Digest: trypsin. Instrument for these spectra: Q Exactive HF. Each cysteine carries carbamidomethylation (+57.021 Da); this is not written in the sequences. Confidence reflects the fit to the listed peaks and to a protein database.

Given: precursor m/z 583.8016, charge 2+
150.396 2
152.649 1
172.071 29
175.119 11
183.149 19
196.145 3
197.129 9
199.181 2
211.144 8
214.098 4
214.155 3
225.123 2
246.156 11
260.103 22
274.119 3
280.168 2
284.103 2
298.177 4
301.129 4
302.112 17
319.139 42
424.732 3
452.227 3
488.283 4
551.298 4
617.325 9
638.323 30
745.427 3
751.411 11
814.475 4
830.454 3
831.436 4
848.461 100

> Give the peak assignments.
y1 at 175.119 | y3 at 452.227 | y4 at 551.298 | y5 at 638.323 | y6 at 751.411 | y7 at 848.461 | y7^2+ at 424.732 | b2 at 172.071 | b3 at 319.139 | y7-H2O at 830.454 | y7-NH3 at 831.436 | b3-H2O at 301.129 | b3-NH3 at 302.112 | internal PI-CO at 183.149 | internal PI at 211.144 | internal PIS at 298.177

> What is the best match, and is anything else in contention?
1. NGFPISVYNR | firm

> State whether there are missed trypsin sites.
No missed cleavages.